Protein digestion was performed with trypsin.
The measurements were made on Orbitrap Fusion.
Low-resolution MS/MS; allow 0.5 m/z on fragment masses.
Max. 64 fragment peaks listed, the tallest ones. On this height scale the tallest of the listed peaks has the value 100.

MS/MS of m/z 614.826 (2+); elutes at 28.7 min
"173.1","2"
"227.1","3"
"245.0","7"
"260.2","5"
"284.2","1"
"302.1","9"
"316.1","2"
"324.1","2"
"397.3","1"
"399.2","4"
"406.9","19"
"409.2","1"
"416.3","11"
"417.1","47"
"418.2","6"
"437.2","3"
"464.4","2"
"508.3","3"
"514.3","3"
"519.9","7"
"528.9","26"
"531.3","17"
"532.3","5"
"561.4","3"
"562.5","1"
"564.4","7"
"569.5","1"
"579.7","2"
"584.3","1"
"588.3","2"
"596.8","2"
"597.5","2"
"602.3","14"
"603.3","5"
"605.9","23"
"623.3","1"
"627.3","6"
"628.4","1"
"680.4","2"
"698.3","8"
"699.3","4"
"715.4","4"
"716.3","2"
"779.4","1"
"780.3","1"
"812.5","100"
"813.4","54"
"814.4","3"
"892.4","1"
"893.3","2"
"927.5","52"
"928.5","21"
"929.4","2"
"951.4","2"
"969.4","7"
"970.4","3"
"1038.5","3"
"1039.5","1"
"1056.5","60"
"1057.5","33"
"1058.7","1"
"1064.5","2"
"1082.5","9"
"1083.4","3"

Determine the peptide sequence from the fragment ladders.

With m/z 614.826 and charge 2+, the precursor has a neutral mass of 1227.637 Da.

Series: y; read from: C-terminus; start: water plus a proton (19.018):
y2 260.2: +241.2 = a gap, perhaps K/Q + L/I
y 416.3: +156.1 = a gap, perhaps R, or G + V
y 531.3: +115.0 = D
y 602.3: +71.0 = A
y 715.4: +113.1 = L/I
y 812.5: +97.1 = P
y 927.5: +115.0 = D
y 1056.5: +129.0 = E
Last y -> MH+ (whole peptide): 172.1 = a gap, perhaps A + T, or D + G

The b series is read from the N-terminus and starts from a proton (1.007):
b 302.1: +301.1 = a gap, perhaps D + W
b 417.1: +115.0 = D
b 627.3: +210.2 = a gap, perhaps L/I + P
b 698.3: +71.0 = A
b 969.4: +271.1 = a gap, perhaps D + R
b 1082.5: +113.1 = L/I
Last b ion to whole peptide (MH+, less water): 128.1 = K/Q

These steps get as far as <172.1>EDPLAD<156.1>L(K/Q), leaving the gaps open. L stands for leucine or isoleucine, which have the same mass.

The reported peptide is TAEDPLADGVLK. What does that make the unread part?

TA accounts for the 172.1 gap (calc. 172.085).
GV accounts for the 156.1 gap (calc. 156.090).
The peptide's calculated mass is 1227.635 Da.

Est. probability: 0.99
Annotation: y2 at 260.2, b3 at 302.1, y8(2+) at 406.9, y4 at 416.3, b4 at 417.1, b4 M+1 at 418.2, y9(2+) at 464.4, y10(2+) at 528.9, y5 at 531.3, y5 M+1 at 532.3, y11(2+) at 564.4, y6 at 602.3, y6 M+1 at 603.3, prec-H2O(2+) at 605.9, b6 at 627.3, b6 M+1 at 628.4, b7-H2O at 680.4, b7 at 698.3, b7 M+1 at 699.3, y7 at 715.4, y7 M+1 at 716.3, y8 at 812.5, y9 at 927.5, y9 M+1 at 928.5, b10 at 969.4, b10 M+1 at 970.4, y10-H2O at 1038.5, y10 at 1056.5, y10 M+1 at 1057.5, b11 at 1082.5, b11 M+1 at 1083.4